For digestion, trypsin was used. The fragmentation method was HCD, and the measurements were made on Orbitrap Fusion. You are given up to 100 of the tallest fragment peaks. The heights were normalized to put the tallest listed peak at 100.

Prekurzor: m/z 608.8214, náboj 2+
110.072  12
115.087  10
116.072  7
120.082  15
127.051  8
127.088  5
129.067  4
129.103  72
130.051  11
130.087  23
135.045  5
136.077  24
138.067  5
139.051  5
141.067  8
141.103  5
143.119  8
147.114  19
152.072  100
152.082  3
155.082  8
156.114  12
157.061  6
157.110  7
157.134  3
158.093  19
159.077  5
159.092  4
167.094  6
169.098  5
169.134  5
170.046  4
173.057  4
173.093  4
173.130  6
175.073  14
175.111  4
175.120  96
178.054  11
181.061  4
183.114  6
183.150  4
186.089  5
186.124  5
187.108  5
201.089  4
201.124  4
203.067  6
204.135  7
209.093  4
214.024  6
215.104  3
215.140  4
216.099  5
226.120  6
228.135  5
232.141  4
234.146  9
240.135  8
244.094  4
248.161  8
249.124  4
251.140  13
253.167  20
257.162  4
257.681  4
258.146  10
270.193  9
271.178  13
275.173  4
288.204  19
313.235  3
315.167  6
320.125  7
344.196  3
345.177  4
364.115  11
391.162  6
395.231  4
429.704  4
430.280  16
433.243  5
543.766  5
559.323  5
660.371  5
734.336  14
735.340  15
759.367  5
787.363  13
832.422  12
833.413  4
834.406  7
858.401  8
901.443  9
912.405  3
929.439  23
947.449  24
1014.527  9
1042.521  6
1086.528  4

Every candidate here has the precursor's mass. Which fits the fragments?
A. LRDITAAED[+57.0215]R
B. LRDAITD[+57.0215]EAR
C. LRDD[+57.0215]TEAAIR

The answer is C, LRDD[+57.0215]TEAAIR. For the b and y ions, the match counts are 5 for A, 5 for B and 13 for C.

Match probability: 0.85
Annotation:
- 175.120: y1
- 288.204: y2
- 430.280: y4
- 559.323: y5
- 660.371: y6
- 832.422: y7
- 947.449: y8
- 270.193: b2
- 787.363: b6
- 858.401: b7
- 429.704: b7(2+)
- 929.439: b8
- 1042.521: b9
- 157.110: y1-H2O
- 158.093: y1-NH3
- 271.178: y2-NH3
- 1086.528: y9-NH3
- 543.766: y9-NH3(2+)
- 253.167: b2-NH3
- 912.405: b8-NH3
- 759.367: a6
- 901.443: a8
- 1014.527: a9